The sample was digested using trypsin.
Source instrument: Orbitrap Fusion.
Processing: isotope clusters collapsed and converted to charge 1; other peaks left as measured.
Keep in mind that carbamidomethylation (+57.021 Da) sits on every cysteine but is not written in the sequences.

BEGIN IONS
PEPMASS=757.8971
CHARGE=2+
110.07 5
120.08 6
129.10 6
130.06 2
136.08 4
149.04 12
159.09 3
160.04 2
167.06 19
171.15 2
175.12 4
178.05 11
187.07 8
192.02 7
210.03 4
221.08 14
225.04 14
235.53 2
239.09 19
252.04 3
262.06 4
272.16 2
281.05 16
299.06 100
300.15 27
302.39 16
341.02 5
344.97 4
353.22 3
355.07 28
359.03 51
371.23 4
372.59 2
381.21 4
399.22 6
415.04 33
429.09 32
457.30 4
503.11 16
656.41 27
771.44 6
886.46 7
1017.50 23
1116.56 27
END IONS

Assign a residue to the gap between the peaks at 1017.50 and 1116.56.
The difference is 99.06, which corresponds to valine (V), residue mass 99.07.

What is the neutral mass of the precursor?
1513.780 Da, obtained as 2 × (m/z − 1.00728).

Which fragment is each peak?
m/z 175.12: y1
m/z 656.41: y6
m/z 771.44: y7
m/z 886.46: y8
m/z 1017.50: y9
m/z 1116.56: y10
m/z 187.07: b2
m/z 300.15: b3
m/z 399.22: b4
m/z 381.21: b4-H2O
m/z 272.16: a3
m/z 371.23: a4

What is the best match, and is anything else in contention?
EGLVVMDDPASILR, confident